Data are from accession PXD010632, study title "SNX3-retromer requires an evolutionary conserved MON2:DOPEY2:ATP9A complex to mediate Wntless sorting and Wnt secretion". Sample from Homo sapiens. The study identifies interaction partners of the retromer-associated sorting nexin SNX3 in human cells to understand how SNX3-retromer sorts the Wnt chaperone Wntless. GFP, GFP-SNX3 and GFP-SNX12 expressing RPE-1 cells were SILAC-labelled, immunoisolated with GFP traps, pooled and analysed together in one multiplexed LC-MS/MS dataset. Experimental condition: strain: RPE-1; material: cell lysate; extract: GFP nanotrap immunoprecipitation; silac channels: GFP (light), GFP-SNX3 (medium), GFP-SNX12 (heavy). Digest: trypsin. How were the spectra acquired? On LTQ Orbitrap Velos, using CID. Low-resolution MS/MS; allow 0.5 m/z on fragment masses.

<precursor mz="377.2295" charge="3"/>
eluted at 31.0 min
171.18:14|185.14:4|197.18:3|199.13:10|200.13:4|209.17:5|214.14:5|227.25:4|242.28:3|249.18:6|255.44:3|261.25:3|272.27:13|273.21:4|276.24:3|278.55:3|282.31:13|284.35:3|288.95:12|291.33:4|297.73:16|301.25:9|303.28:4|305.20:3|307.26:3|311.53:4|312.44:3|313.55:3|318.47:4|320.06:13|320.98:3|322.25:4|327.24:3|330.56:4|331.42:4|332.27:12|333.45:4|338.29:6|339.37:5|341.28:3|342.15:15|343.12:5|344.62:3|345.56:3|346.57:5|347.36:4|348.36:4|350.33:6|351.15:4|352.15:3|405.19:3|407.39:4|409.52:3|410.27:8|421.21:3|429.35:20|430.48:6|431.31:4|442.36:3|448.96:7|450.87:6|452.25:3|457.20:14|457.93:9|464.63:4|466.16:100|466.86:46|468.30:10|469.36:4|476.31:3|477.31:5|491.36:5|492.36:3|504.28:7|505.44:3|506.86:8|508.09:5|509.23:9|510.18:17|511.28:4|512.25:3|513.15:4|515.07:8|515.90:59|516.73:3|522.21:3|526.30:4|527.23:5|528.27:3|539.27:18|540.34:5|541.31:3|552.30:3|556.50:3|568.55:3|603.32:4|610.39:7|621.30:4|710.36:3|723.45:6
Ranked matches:
1. VVAHLTVQPR[+10.0083] - high
Modifications: a heavy SILAC label on R10
Molecular formula: C44[13C]6H86N12[15N]4O13
Calculated mass: 1128.6643 Da
Precursor mass error: +2.1 ppm
Share of listed intensity explained: 32%
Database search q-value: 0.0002
Organism: Homo sapiens
Precursor neutral mass: 1128.667 Da
Stretches of unproven order: A3-H4
Assignments:
171.18 → a2
185.14 → y1
199.13 → b2
282.31 → y2
410.27 → y3
466.16 → y8^2
506.86 → y9-H2O^2
509.23 → y4
515.90 → y9^2
610.39 → y5
723.45 → y6